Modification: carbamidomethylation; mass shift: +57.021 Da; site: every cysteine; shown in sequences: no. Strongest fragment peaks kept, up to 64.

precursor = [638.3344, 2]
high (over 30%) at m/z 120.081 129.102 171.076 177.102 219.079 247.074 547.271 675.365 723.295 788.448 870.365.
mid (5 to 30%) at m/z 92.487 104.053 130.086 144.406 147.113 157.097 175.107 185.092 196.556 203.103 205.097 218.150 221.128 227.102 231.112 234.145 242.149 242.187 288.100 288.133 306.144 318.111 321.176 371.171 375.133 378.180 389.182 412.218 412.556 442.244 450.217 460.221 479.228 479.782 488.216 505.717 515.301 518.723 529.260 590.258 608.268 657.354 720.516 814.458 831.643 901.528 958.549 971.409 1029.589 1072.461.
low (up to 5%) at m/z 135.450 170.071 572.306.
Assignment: DMAGLLKPESSK (prob. 99%)
Modifications: none
Formula: C54H94N14O19S
Calculated mass: 1274.6540 Da
Mass error: +0.2 ppm
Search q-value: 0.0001
Protein match: Pyruvate carboxylase (PC, A0A671YZ76)
Taxon: Sparus aurata
Fragment assignments: 104.053 = Imm-M, 129.102 = y1-H2O, 130.086 = y1-NH3, 147.113 = y1, 219.079 = a2, 227.102 = internal PE, 234.145 = y2, 242.149 = internal AGL, 242.187 = internal LK, 247.074 = b2, 318.111 = b3, 321.176 = y3, 375.133 = b4, 450.217 = y4, 460.221 = a5, 479.782 = y9^2, 488.216 = b5, 515.301 = y10^2, 529.260 = y5-H2O, 547.271 = y5, 572.306 = y11-NH3^2, 657.354 = y6-H2O, 675.365 = y6, 788.448 = y7, 901.528 = y8, 958.549 = y9, 1029.589 = y10
Probable co-eluting peptide: GFTTFDETCAK, 2+, precursor 638.78. Ions: 205.097 = b2, 218.150 = y2, 306.144 = b3, 378.180 = y3, 479.228 = y4, 608.268 = y5, 723.295 = y6, 870.365 = y7, 971.409 = y8, 1072.461 = y9

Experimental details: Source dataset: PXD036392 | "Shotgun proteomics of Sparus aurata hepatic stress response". The sample was taken from Sparus aurata. Sample details: material: liver; trial: net handling; time: 45 days. The protease here was trypsin. Spectra were acquired on Q Exactive.